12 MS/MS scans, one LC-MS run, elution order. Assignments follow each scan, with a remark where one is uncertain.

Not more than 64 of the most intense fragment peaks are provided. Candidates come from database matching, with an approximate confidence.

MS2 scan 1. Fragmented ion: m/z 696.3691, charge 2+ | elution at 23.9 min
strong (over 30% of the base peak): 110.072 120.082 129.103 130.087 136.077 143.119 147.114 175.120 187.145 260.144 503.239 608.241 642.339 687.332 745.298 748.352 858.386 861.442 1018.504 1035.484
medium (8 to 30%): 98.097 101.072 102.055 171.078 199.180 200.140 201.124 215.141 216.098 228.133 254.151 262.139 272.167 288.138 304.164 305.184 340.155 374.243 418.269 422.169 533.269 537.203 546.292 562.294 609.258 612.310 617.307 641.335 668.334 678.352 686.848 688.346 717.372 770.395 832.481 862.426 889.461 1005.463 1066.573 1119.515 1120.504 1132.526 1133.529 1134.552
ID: no peptide assigned

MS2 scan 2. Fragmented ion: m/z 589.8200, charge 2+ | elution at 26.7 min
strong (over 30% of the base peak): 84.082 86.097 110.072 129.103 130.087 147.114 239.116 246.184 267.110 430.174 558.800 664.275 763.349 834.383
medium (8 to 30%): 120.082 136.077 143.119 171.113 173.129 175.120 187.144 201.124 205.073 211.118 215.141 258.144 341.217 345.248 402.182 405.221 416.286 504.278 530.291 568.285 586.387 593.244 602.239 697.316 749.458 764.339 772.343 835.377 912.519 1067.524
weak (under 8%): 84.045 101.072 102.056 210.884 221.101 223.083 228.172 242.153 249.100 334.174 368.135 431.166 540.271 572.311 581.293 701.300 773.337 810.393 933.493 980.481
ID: (+27.99)-THYYAVAVVK
Match confidence: 90%
Competing matches: none close
Formula: C56H83N13O15
Calculated monoisotopic mass: 1177.6132 Da
Backbone bonds with an ion: 8 of 9
Peaks accounted for: 147.114 -> y1, 246.184 -> y2, 345.248 -> y3, 416.286 -> y4, 586.387 -> y6, 749.458 -> y7, 912.519 -> y8, 267.110 -> b2, 430.174 -> b3, 593.244 -> b4, 664.275 -> b5, 763.349 -> b6, 834.383 -> b7, 129.103 -> y1-H2O, 130.087 -> y1-NH3, 228.172 -> y2-H2O, 249.100 -> b2-H2O, 102.056 -> a1, 239.116 -> a2, 402.182 -> a3, 581.293 -> precursor-NH3++, 143.119 -> int AV-CO, 171.113 -> int AV, 242.153 -> int AVA, 341.217 -> int AVAV, 84.082 -> immonium K-NH3, 110.072 -> immonium H, 136.077 -> immonium Y

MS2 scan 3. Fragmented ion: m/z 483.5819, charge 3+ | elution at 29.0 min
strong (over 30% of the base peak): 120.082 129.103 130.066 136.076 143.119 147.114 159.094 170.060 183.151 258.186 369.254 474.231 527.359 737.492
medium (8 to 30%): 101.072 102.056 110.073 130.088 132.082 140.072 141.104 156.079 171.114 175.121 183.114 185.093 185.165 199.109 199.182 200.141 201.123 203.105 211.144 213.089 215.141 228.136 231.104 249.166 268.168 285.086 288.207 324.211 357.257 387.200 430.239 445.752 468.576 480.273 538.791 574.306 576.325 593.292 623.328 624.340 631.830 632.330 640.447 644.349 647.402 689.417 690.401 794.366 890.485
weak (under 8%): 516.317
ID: WDAWNELK(+14.02)GTSK
Match confidence: 35%
Competing matches: none close
Peaks accounted for: 147.114 -> y1, 647.402 -> y6, 324.211 -> y6++, 890.485 -> y8, 445.752 -> y8++, 538.791 -> y9++, 574.306 -> y10++, 631.830 -> y11++, 129.103 -> y1-H2O, 130.088 -> y1-NH3, 516.317 -> y5-H2O, 102.056 -> immonium E, 159.094 -> immonium W, 632.330 -> y11++ iso1

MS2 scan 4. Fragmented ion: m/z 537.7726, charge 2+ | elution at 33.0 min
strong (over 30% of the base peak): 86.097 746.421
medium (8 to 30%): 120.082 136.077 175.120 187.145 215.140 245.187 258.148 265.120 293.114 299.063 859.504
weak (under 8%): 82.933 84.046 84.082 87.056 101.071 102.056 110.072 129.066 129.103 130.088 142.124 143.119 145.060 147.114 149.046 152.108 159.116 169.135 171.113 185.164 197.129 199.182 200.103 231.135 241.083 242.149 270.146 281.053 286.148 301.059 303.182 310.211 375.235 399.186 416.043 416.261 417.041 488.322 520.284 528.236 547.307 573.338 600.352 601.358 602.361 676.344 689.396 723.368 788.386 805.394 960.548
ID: (+27.99)-LQEEMLQR
Match confidence: 75%
Competing matches: none close
Peaks accounted for: 175.120 -> y1, 303.182 -> y2, 416.261 -> y3, 547.307 -> y4, 676.344 -> y5, 805.394 -> y6, 270.146 -> b2, 399.186 -> b3, 528.236 -> b4, 286.148 -> y2-NH3, 242.149 -> a2, 84.046 -> immonium E-H2O, 86.097 -> immonium L/I, 101.071 -> immonium Q, 102.056 -> immonium E

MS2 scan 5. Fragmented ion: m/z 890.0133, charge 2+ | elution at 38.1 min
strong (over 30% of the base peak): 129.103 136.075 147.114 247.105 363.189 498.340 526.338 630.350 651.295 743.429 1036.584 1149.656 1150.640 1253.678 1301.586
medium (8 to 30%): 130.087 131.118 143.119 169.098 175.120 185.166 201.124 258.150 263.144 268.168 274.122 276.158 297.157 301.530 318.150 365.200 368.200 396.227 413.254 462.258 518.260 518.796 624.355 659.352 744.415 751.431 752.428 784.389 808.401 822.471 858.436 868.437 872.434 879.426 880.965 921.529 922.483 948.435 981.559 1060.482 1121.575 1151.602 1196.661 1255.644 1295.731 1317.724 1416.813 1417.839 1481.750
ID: K(+14.02)GVNLPGAAVDLPAVSEK
Match confidence: 80%
Competing matches: none close
Peaks accounted for: 147.114 -> y1, 276.158 -> y2, 363.189 -> y3, 462.258 -> y4, 630.350 -> y6, 743.429 -> y7, 1253.678 -> y13, 413.254 -> b4, 526.338 -> b5, 822.471 -> b9, 1036.584 -> b11, 518.796 -> b11++, 1149.656 -> b12, 1416.813 -> b15, 752.428 -> b16++, 129.103 -> y1-H2O, 130.087 -> y1-NH3, 396.227 -> b4-NH3, 498.340 -> a5, 169.098 -> int PA, 268.168 -> int LPG, 297.157 -> int PGAA

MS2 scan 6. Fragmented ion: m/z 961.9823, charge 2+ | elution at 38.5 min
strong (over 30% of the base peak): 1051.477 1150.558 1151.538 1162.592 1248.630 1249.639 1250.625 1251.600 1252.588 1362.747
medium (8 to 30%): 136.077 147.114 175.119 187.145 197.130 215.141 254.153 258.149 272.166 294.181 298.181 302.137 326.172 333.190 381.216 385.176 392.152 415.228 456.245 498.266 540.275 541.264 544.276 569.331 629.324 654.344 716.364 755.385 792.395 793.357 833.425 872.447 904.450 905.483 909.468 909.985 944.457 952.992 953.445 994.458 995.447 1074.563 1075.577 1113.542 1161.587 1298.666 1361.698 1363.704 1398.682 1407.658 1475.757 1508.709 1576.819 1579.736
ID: ITEATK(+27.99)TVGSDTFYSFK
Match confidence: 90%
Competing matches: none close
Formula: C87H131N19O30
Calculated monoisotopic mass: 1921.9309 Da
Backbone bonds with an ion: 13 of 16
Source protein: Kininogen-1 (KNG1, P01042)
Location: 59-75
Protein's organism: Homo sapiens
Peaks accounted for: 147.114 -> y1, 294.181 -> y2, 381.216 -> y3, 544.276 -> y4, 792.395 -> y6, 994.458 -> y8, 1051.477 -> y9, 1150.558 -> y10, 1251.600 -> y11, 1407.658 -> y12, 1508.709 -> y13, 1579.736 -> y14, 215.141 -> b2, 197.130 -> b2-H2O, 326.172 -> b3-H2O, 654.344 -> b6-H2O, 755.385 -> b7-H2O, 456.245 -> b9-H2O++, 1113.542 -> b11-H2O, 187.145 -> a2, 953.445 -> precursor-NH3++, 302.137 -> int TEA, 136.077 -> immonium Y

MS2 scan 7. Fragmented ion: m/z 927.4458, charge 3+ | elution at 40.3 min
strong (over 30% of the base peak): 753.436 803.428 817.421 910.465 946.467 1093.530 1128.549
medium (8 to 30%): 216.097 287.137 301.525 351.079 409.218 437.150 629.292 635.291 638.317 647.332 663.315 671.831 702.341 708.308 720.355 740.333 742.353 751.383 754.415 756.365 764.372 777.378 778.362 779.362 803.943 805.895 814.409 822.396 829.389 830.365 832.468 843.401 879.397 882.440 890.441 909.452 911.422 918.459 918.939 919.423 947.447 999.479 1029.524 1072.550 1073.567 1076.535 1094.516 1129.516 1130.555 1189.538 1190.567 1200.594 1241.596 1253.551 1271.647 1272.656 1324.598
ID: not identified

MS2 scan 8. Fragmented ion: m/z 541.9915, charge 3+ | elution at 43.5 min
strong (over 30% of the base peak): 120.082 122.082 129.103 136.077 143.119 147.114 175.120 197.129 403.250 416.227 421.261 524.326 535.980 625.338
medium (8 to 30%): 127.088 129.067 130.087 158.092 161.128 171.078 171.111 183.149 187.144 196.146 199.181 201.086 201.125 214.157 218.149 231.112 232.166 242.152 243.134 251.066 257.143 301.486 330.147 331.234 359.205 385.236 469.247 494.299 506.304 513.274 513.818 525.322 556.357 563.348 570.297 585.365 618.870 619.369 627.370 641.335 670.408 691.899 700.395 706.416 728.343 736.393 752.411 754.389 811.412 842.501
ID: QLEQVIAK(+14.02)DLLPSR
Match confidence: 90%
Competing matches: none close
Formula: C72H126N20O22
Calculated monoisotopic mass: 1622.9356 Da
Backbone bonds with an ion: 9 of 13
Source protein: Fibrinogen alpha chain (FGA, P02671)
Location: 203-216
Protein's organism: Homo sapiens
Peaks accounted for: 175.120 -> y1, 359.205 -> y3, 585.365 -> y5, 700.395 -> y6, 842.501 -> y7, 513.818 -> y9++, 563.348 -> y10++, 627.370 -> y11++, 691.899 -> y12++, 242.152 -> b2, 158.092 -> y1-NH3, 618.870 -> y11-NH3++, 214.157 -> a2, 535.980 -> precursor-H2O+++, 619.369 -> y11-NH3++ iso1

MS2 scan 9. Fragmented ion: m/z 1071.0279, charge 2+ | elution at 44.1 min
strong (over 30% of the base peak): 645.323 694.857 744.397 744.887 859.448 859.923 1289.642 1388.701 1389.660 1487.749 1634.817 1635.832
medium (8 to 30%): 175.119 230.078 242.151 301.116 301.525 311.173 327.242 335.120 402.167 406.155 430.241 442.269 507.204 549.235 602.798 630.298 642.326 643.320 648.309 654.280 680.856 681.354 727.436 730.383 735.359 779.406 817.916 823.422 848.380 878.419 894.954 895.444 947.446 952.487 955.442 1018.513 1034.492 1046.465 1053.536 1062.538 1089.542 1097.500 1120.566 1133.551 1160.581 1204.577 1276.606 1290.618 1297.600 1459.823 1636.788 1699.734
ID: ALGISPFHEHAEVVFTANDS
Match confidence: 99%
Competing matches: none close
Formula: C96H141N25O31
Calculated monoisotopic mass: 2140.0225 Da
Backbone bonds with an ion: 12 of 19
Source protein: Transthyretin (TTR, P02766)
Location: 101-120
Protein's organism: Homo sapiens
Peaks accounted for: 335.120 -> y3, 406.155 -> y4, 507.204 -> y5, 654.280 -> y6, 242.151 -> b3, 442.269 -> b5, 952.487 -> b9, 1089.542 -> b10, 1160.581 -> b11, 1289.642 -> b12, 645.323 -> b12++, 1388.701 -> b13, 694.857 -> b13++, 1487.749 -> b14, 744.397 -> b14++, 1634.817 -> b15, 817.916 -> b15++, 1018.513 -> b19++, 1034.492 -> y10-H2O, 859.448 -> b16-H2O++, 894.954 -> b17-H2O++, 230.078 -> int ND, 301.116 -> int AND, 1635.832 -> b15 iso1

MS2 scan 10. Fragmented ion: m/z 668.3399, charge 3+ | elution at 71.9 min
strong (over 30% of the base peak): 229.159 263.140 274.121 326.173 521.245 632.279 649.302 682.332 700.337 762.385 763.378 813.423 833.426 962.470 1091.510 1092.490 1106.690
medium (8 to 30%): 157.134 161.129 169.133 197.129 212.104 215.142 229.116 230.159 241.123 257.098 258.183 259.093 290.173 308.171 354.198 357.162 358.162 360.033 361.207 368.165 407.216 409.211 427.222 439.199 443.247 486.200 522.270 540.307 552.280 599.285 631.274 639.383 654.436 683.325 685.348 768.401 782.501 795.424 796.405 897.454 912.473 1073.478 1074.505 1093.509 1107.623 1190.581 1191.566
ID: IC(+57.02)PVETLVEEAIQC(+57.02)AEK(+14.02)
Match confidence: 80%
Competing matches: IC(+57.02)PVETLVEEAIQC(+57.02)AE(+14.02)K - 10%
Source protein: Enoyl-CoA hydratase, mitochondrial (ECHS1, P30084)
Location: 212-228
Protein's organism: Homo sapiens
Peaks accounted for, taking the likeliest candidate: 161.129 -> y1, 290.173 -> y2, 361.207 -> y3, 521.245 -> y4, 649.302 -> y5, 762.385 -> y6, 833.426 -> y7, 962.470 -> y8, 1091.510 -> y9, 1190.581 -> y10, 274.121 -> b2, 599.285 -> b5, 700.337 -> b6, 813.423 -> b7, 632.279 -> y5-NH3, 682.332 -> b6-H2O, 169.133 -> int PV-CO, 197.129 -> int PV, 215.142 -> int TL, 259.093 -> int EE, 326.173 -> int PVE, 357.162 -> int C(+57.02)PV, 358.162 -> int VEE, 427.222 -> int PVET, 540.307 -> int PVETL

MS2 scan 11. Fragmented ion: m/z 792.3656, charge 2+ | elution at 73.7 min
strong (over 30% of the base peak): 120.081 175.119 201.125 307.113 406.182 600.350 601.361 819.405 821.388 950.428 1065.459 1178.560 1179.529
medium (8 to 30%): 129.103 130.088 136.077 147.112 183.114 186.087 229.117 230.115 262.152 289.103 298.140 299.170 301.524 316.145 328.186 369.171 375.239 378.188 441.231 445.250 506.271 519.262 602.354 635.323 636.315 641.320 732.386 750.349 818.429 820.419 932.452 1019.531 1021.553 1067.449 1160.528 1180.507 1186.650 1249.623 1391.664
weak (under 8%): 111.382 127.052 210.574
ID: (+27.99)-MFVLDEADEMLSR
Match confidence: 85%
Competing matches: none close
Formula: C67H106N16O24S2
Calculated monoisotopic mass: 1582.7007 Da
Backbone bonds with an ion: 10 of 12
Peaks accounted for: 175.119 -> y1, 262.152 -> y2, 375.239 -> y3, 635.323 -> y5, 750.349 -> y6, 821.388 -> y7, 950.428 -> y8, 1065.459 -> y9, 307.113 -> b2, 406.182 -> b3, 519.262 -> b4, 1160.528 -> y10-H2O, 289.103 -> b2-H2O, 378.188 -> a3, 183.114 -> int LS-H2O, 201.125 -> int LS, 328.186 -> int VLD, 120.081 -> immonium F

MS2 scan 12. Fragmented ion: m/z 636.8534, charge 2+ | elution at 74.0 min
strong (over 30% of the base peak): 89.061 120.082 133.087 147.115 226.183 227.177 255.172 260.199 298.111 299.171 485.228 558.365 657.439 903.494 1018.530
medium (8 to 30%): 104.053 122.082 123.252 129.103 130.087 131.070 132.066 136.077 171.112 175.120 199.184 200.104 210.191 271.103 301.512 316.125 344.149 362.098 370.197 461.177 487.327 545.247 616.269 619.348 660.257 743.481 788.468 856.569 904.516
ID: (+27.99)-LIDDMVAQVLK
Match confidence: 90%
Competing matches: none close
Formula: C56H97N13O18S
Calculated monoisotopic mass: 1271.6795 Da
Backbone bonds with an ion: 8 of 10
Source protein: Isocitrate dehydrogenase [NADP], mitochondrial (IDH2, P48735)
Location: 289-299
Protein's organism: Homo sapiens
Peaks accounted for: 147.115 -> y1, 260.199 -> y2, 487.327 -> y4, 558.365 -> y5, 657.439 -> y6, 788.468 -> y7, 903.494 -> y8, 1018.530 -> y9, 255.172 -> b2, 370.197 -> b3, 485.228 -> b4, 616.269 -> b5, 129.103 -> y1-H2O, 130.087 -> y1-NH3, 227.177 -> a2, 171.112 -> int VA, 200.104 -> int AQ, 299.171 -> int VAQ, 344.149 -> int IDD, 461.177 -> int DDMV, 104.053 -> immonium M

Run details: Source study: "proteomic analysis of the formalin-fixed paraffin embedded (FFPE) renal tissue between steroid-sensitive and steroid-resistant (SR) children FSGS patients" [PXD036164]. The sample was prepared from Homo sapiens. Pediatric focal segmental glomerulosclerosis patients were compared by steroid response to find proteins and pathways linked to steroid resistance. Formalin-fixed paraffin-embedded renal biopsies from steroid-sensitive and steroid-resistant patients were profiled by label-free LC-MS/MS proteomics. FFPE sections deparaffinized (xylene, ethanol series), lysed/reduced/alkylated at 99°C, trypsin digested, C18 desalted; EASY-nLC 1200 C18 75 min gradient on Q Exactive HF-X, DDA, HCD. Conditions of this sample: material: kidney biopsy, formalin-fixed paraffin-embedded; clinical group: focal segmental glomerulosclerosis (children). For digestion, trypsin was used. The fragments were produced by HCD.